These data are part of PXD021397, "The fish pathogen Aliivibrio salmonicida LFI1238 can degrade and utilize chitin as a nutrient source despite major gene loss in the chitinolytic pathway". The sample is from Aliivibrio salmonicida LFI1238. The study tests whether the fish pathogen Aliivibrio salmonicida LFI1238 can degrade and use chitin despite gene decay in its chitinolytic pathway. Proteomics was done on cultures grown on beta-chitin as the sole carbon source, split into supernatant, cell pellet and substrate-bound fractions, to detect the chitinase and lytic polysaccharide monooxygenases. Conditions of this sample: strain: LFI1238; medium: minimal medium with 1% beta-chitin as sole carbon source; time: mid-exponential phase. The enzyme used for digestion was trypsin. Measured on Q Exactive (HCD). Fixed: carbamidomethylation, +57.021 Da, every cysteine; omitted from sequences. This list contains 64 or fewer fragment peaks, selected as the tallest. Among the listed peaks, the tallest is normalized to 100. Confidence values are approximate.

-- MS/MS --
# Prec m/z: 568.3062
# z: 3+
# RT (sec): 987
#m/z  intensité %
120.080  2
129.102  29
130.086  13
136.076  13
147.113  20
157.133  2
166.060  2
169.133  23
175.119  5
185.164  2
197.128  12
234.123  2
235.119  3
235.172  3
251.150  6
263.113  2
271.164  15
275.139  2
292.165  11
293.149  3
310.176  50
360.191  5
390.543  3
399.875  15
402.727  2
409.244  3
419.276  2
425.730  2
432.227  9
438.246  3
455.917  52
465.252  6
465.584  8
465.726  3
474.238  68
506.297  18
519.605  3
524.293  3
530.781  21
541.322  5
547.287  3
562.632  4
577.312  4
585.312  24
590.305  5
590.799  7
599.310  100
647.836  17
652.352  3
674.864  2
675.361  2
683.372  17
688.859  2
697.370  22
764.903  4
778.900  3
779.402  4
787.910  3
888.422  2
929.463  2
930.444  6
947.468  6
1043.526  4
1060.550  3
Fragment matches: y1 +K 147.113 | y2 +Y 310.176 | y3 +V 409.244 | y4 +P 506.297 | b4 541.322 | b4++ 271.164 | b7 +QYD 947.468 | b7++ 474.238 | b8 +I 1060.550 | b8++ 530.781 | b9++ +H 599.310 | b10++ +P 647.836 | b11++ +V 697.370 | b12++ +Y 778.900 | y1-H2O 129.102 | y1-NH3 130.086 | y2-H2O 292.165 | y2-NH3 293.149 | y12-H2O++ 764.903 | b4-NH3 524.293 | b5-NH3 652.352 | b7-H2O 929.463 | b7-NH3 930.444 | b7-NH3++ 465.726 | b8-NH3 1043.526 | b9-H2O++ 590.305 | b9-NH3++ 590.799 | b11-NH3++ 688.859 | precursor-NH3+++ 562.632 | internal PV-CO 169.133 | internal PV 197.128 | internal HP 235.119 | internal IH 251.150 | internal PVY 360.191 | imm Y 136.076 | b12++ isotope 779.402
Proposed sequence: RLRDQYDIHPVYK - 0.99
Mods: none
Explained intensity: 74%
Precursor neutral mass: 1701.897 Da